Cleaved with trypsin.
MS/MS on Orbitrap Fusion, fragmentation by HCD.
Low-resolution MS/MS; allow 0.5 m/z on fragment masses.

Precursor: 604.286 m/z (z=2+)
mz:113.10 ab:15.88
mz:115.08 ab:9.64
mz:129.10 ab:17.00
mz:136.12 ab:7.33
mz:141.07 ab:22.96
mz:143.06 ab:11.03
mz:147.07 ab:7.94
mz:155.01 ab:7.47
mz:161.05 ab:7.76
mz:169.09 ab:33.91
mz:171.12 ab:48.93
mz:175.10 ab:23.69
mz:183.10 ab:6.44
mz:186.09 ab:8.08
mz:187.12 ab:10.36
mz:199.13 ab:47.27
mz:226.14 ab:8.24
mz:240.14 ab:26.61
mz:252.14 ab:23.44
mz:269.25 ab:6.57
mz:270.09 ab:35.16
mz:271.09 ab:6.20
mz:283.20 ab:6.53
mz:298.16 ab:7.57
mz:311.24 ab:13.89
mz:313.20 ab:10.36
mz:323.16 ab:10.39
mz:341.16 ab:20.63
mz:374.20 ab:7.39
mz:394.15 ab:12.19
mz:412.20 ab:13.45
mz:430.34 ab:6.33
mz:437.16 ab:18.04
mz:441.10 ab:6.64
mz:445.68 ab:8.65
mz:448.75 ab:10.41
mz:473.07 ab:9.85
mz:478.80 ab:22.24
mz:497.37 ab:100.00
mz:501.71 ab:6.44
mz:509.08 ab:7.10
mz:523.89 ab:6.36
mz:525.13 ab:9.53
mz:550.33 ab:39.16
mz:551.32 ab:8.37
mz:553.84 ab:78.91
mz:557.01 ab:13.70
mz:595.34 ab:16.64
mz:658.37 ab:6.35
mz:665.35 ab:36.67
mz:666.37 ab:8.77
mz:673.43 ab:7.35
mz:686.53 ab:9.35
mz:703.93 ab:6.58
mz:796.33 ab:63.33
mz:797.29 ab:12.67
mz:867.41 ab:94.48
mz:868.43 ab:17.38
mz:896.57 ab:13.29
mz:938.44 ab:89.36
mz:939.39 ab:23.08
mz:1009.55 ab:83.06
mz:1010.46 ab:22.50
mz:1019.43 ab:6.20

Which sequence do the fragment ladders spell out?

With a charge of 2+, the precursor at m/z 604.286 amounts to 1206.557 Da as a neutral molecule.

Beginning at water plus a proton (19.018), read the y ions from the C-terminus:
y1 175.10: +156.08 = R
y3 437.16: +262.06 = maybe D + F, or D + M(+15.99), or M + M, or V + Y; order not shown
y4 550.33: +113.17 = L/I
y5 665.35: +115.02 = D
y6 796.33: +130.98 = M
y7 867.41: +71.08 = A
y8 938.44: +71.03 = A
y9 1009.55: +71.11 = A
Whole peptide (MH+) minus the last y ion: 198.01 = maybe P + T, or V + V; order not shown

b series, reading in from the N-terminus, initial value a proton (1.007):
b2 199.13: +198.12 = maybe P + T, or V + V; order not shown
b3 270.09: +70.96 = A
b4 341.16: +71.07 = A
b5 412.20: +71.04 = A
b7 658.37: +246.17 = maybe D + M, or F + V, or M(+15.99) + V; order not shown

What the steps support is [gap 198.12]AAAMDL[gap 262.06]R; they leave the rest open. I and L are not distinguished.

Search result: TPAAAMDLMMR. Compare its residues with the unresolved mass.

Gap 198.12 -> TP (198.100)
Gap 262.06 -> MM (262.081)
Total: 1206.556 Da calculated, 1206.557 Da from the precursor.

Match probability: 99%
Peak identities:
867.41 y7
938.44 y8
1009.55 y9
553.84 y10(2+)
796.33 y6
171.12 a2
199.13 b2
550.33 y4
665.35 y5
270.09 b3
175.10 y1
252.14 b3-H2O
939.39 y8 13C
1010.46 y9 13C
341.16 b4
437.16 y3
868.43 y7 13C
595.34 prec-H2O(2+)
412.20 b5
797.29 y6 13C
394.15 b5-H2O
323.16 b4-H2O
313.20 a4
666.37 y5 13C
551.32 y4 13C
658.37 b7